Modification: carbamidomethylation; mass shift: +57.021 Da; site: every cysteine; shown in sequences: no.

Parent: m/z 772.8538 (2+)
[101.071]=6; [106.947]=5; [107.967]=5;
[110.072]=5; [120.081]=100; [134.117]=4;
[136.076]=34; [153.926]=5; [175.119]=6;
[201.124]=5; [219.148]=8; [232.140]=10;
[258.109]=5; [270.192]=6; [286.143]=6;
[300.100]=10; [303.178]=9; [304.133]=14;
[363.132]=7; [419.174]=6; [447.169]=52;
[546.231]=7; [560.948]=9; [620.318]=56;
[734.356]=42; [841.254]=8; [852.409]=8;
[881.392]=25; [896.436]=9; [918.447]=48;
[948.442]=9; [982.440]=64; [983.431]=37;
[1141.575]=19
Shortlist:
1) CGVFVTM[Oxidation]NPGYAGR (confidence 0.99)
Calculated mass: 1543.6912 Da
Precursor error: +1.2 ppm
Explained intensity: 63%
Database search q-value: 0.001
Taxon: Drosophila melanogaster
Precursor neutral mass: 1543.693 Da
Order not shown by the fragments: C1-V5, P9-Y11
Assigned peaks: {"Imm-F": 120.08, "Imm-Y": 136.08, "y1": 175.12, "VT internal": 201.12, "y2": 232.14, "y3": 303.18, "TM[Oxidation]N internal": 363.13, "y6": 620.32, "y7": 734.36, "y8": 881.39, "y9-CH4SO": 918.45, "y9": 982.44}

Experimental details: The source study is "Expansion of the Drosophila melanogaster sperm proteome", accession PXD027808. The material is from Drosophila melanogaster. The proteins had been digested by trypsin. Analysis was carried out on Q Exactive.